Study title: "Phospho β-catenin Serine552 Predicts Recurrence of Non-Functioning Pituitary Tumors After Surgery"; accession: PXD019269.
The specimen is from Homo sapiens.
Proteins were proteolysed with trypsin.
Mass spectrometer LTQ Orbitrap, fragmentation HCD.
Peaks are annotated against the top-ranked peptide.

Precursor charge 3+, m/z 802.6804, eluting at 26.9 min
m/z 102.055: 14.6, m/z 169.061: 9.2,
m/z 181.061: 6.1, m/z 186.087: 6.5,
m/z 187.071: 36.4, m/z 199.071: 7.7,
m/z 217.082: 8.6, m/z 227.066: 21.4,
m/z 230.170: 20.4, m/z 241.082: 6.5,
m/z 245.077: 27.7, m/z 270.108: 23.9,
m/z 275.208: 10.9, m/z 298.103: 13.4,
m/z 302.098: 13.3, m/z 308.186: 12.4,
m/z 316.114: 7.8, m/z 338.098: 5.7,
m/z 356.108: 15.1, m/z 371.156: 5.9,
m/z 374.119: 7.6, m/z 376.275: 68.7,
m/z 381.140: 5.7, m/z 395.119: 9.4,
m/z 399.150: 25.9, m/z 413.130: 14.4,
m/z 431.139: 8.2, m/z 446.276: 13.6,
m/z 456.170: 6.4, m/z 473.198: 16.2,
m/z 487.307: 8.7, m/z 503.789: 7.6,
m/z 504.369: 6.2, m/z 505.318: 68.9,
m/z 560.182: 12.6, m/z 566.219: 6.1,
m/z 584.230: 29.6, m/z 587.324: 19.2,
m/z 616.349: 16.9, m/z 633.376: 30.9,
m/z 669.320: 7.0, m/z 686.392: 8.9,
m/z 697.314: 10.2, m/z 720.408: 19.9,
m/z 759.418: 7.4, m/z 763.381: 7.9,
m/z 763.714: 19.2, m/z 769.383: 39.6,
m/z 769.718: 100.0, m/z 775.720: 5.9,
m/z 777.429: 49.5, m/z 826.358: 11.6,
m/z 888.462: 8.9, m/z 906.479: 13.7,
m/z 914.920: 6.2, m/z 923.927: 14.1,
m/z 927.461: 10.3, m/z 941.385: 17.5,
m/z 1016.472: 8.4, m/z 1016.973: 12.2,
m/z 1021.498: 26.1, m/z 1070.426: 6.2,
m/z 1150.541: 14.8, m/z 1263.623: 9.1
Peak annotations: [(376.275, "y1 +K(+229.16)"), (505.318, "y2 +E"), (633.376, "y3 +Q"), (720.408, "y4 +S"), (777.429, "y5 +G"), (906.479, "y6 +E"), (1021.498, "y7 +D"), (1150.541, "y8 +E"), (1263.623, "y9 +L"), (923.927, "y15²⁺"), (245.077, "b2 +ED"), (374.119, "b3 +E"), (431.139, "b4 +G"), (560.182, "b5 +E"), (487.307, "y2-H2O"), (616.349, "y3-NH3"), (308.186, "y3-H2O²⁺"), (759.418, "y5-H2O"), (888.462, "y6-H2O"), (914.920, "y15-H2O²⁺"), (227.066, "b2-H2O"), (356.108, "b3-H2O"), (413.130, "b4-H2O"), (102.055, "a1"), (217.082, "a2"), (169.061, "int. EG-H2O"), (186.087, "int. GQ"), (187.071, "int. EG"), (270.108, "int. PGD"), (298.103, "int. EGE-H2O"), (302.098, "int. DEG"), (316.114, "int. EGE"), (399.150, "int. EPGD"), (456.170, "int. PGDEG"), (584.230, "int. PGDEGQ"), (230.170, "cleaved tag")]
Shortlist:
1. EDEGEPGDEGQLEDEGSQEK(+229.16) - secure, 99%
PTMs: a TMT 6/10/11-plex tag on K20 | Bond coverage: 13 of 19 | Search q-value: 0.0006 | Observed mass: 2405.019 Da